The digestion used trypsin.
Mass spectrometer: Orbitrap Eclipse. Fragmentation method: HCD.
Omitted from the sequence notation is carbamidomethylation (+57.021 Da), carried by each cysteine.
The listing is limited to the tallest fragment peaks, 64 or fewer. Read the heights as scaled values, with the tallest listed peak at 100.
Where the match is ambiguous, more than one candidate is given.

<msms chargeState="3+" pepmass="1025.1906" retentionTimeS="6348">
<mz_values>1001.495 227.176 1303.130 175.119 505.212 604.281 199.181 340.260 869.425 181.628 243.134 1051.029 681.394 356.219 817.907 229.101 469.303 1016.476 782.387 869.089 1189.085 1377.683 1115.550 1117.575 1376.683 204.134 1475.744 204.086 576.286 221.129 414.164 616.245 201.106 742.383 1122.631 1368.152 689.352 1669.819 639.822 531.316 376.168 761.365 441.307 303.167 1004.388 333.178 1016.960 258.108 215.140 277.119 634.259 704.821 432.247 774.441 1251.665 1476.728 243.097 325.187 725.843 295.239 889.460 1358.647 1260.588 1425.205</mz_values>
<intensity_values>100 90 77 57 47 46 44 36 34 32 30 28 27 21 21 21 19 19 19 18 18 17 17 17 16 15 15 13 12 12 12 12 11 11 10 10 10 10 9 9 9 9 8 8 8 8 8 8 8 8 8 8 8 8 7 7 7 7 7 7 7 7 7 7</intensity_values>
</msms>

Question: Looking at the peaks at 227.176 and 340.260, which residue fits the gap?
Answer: For a gap of 113.084, the match is leucine or isoleucine (L/I), with residue mass 113.084.

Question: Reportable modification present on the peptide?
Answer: No modification to report.

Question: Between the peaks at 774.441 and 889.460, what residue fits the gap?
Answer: The step is 115.019; aspartate (D) has residue mass 115.027 and matches it.

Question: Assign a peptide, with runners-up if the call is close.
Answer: LLLEPMFEVPNSDIVCVEVDKDVVEGK
Match confidence: 0.99

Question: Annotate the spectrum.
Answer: 204.134 -> y2 | 333.178 -> y3 | 432.247 -> y4 | 531.316 -> y5 | 774.441 -> y7 | 889.460 -> y8 | 1117.575 -> y10 | 1376.683 -> y12 | 1475.744 -> y13 | 1001.495 -> y18(2+) | 1051.029 -> y19(2+) | 1115.550 -> y20(2+) | 1189.085 -> y21(2+) | 1303.130 -> y23(2+) | 227.176 -> b2 | 340.260 -> b3 | 469.303 -> b4 | 199.181 -> a2 | 441.307 -> a4 | 201.106 -> int. PM-CO | 215.140 -> int. LE-CO | 229.101 -> int. PM | 243.134 -> int. LE | 277.119 -> int. FE | 356.219 -> int. LLE | 376.168 -> int. PMF | 414.164 -> int. PNSD | 505.212 -> int. EPMF | 604.281 -> int. PMFEV | 1377.683 -> y12 13C

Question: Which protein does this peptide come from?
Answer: ATP-dependent clpX-like chaperone, mitochondrial (Clpx, A0A8C2QM19), residues 571 to 597 (other genes whose proteins hold it: 1).

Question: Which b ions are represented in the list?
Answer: b2, b3 and b4.

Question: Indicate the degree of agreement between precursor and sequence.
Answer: The calculated m/z equals 1025.1873; accordingly, the error equals +3.3 ppm.